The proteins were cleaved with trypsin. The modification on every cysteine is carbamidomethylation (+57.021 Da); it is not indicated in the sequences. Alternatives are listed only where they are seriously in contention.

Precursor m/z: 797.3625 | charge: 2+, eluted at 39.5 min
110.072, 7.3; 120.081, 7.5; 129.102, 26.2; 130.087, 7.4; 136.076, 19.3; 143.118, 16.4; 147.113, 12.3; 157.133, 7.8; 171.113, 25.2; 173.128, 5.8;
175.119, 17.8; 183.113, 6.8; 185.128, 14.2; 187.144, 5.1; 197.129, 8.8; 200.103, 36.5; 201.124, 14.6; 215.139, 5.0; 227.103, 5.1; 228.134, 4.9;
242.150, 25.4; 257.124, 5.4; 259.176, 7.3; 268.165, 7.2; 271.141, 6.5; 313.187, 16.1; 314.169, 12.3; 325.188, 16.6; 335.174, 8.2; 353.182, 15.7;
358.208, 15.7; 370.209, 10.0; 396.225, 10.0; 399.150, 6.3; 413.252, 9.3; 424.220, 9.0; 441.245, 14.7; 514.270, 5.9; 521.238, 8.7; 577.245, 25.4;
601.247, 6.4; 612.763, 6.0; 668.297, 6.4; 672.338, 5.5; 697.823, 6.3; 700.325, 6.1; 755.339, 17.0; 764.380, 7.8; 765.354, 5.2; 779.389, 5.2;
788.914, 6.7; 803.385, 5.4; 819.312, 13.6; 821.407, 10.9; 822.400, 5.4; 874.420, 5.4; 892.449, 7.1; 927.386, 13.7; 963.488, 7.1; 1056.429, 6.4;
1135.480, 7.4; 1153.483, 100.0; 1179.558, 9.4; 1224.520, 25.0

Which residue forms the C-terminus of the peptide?
It is lysine (K).

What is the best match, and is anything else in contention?
GLAQAPEGDSFADGMK (firm, 99%)

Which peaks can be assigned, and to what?
- y1 +K, 147.11
- y3 +GM, 335.17
- y5 +AD, 521.24
- y7 +SF, 755.34
- y9 +GD, 927.39
- y10 +E, 1056.43
- y11 +P, 1153.48
- y11++, 577.25
- y12 +A, 1224.52
- y12++, 612.76
- b2 +GL, 171.11
- b3 +A, 242.15
- b4 +Q, 370.21
- b5 +A, 441.25
- y1-H2O, 129.10
- y1-NH3, 130.09
- y11-H2O, 1135.48
- b4-NH3, 353.18
- b5-NH3, 424.22
- a2, 143.12
- a5, 413.25
- internal LA-CO, 157.13
- internal LA, 185.13
- internal AQ, 200.10
- internal PE, 227.10
- internal AQA, 271.14
- internal LAQ, 313.19
- internal PEGD, 399.15
- immonium F, 120.08

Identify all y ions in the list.
y1, y3, y5, y7, y9, y10, y11 and y12.